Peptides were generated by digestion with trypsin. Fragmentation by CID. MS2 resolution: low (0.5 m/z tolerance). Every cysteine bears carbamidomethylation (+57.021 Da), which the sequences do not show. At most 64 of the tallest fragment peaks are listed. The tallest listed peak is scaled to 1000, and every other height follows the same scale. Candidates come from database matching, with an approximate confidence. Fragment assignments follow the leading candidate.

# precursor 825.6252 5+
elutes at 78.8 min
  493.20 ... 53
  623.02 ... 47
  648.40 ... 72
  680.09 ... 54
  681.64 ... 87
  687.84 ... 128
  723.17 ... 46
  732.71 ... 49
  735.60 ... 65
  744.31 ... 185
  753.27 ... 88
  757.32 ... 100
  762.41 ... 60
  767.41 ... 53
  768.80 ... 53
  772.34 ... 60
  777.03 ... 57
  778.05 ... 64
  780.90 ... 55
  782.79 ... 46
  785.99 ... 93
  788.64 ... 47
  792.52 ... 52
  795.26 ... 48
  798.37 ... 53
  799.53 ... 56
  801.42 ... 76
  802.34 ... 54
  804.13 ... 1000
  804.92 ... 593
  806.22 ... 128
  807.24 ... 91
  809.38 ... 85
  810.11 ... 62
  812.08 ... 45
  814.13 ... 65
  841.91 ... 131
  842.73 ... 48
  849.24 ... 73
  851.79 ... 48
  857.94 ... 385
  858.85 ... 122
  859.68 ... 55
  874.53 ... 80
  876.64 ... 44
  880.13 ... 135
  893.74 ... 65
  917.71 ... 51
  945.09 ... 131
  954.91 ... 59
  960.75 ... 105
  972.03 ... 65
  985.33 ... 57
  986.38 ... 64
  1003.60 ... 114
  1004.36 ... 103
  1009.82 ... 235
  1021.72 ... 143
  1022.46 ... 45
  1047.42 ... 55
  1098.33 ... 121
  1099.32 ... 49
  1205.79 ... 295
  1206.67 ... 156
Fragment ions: 804.13: y21+++ | 857.94: b15++ | 1205.79: y21++ | 744.31: b13++ | 1021.72: y17++ | 841.91: y22+++ | 687.84: b12++ | 1098.33: b10 | 960.75: y25+++ | 1099.32: b10 13C
Candidate: HLEGM(ox)SDQAIM(ox)ELNLPTGIPIVYELDQNLKPTKPMR (probable)
Chemical formula: C180H295N47O57S3
Calculated mass: 4123.0792 Da
Matched intensity: 36%
Backbone bonds with an ion: 7 of 35
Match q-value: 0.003